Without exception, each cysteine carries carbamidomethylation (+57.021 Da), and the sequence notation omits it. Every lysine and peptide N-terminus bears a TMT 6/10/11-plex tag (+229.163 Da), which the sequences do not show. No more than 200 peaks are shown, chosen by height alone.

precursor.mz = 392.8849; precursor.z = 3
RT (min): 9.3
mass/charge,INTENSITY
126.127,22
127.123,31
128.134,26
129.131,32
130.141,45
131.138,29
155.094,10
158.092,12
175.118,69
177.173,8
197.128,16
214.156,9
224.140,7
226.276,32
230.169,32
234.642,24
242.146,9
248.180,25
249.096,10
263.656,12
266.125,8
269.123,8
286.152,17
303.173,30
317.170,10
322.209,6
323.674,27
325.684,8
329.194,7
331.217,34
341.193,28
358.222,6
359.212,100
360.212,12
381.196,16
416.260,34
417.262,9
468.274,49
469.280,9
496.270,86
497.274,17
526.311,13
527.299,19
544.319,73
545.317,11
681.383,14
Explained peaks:
ion	m/z
b1	359.212
b2	496.270
y4	544.319
y1	175.118
a2	468.274
reporter ion	130.141
y3	416.260
a1	331.217
reporter ion	129.131
intact tag	230.169
reporter ion	127.123
y2	303.173
reporter ion	131.138
y5++	341.193
reporter ion	128.134
reporter ion	126.127
y4-NH3	527.299
y2-NH3	286.152
b2 isotope	497.274
b4++	381.196
y5	681.383
y4-H2O	526.311
y1-NH3	158.092
y4 isotope	545.317
b3++	317.170
a2 isotope	469.280
y3 isotope	417.262
int(HQ)	266.125
Proposed peptides:
* EHHQLQR (99%)
Modifications: only the fixed ones | Monoisotopic mass: 1175.6362 Da | Share of listed intensity explained: 79% | Bond coverage: 6 of 6 | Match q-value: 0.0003 | Organism: Homo sapiens | Precursor neutral mass: 1175.633 Da

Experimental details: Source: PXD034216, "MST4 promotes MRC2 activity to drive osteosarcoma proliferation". The sample derives from Homo sapiens. Sample details: strain: SaOS-2; material: osteosarcoma cells; tmt mix: MST4 overexpression and empty vector control, three replicates each. Proteins were digested with trypsin. Instrument = Orbitrap Fusion; fragmentation = HCD.